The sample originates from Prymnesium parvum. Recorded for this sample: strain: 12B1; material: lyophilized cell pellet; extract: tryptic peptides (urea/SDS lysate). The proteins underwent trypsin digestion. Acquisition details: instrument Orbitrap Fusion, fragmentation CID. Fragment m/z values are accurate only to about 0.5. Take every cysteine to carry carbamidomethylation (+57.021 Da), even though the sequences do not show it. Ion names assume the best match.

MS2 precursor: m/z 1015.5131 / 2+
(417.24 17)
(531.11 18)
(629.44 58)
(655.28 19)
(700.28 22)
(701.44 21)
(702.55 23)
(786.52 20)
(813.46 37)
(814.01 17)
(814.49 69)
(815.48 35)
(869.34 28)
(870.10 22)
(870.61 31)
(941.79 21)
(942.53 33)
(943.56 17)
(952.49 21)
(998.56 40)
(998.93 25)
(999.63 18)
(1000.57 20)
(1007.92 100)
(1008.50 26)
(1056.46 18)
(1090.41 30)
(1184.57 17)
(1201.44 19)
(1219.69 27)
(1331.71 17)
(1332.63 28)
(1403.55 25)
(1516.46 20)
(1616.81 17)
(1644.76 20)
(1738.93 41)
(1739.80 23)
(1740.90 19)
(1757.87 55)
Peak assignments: b3 = 417.24 | b5 = 629.44 | b6 = 700.28 | b7 = 813.46 | b9 = 998.56 | b18++ = 942.53 | b16-NH3 = 1738.93 | b16-NH3 iso1 = 1739.80
Ranked matches:
1. MREIVAIQGGQCGNQIGAK: good
Elemental formula: C83H144N28O27S2
Monoisotopic mass: 2029.0197 Da
Mass error: -4.0 ppm
Share of listed intensity explained: 24%
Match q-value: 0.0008
Observed mass: 2029.012 Da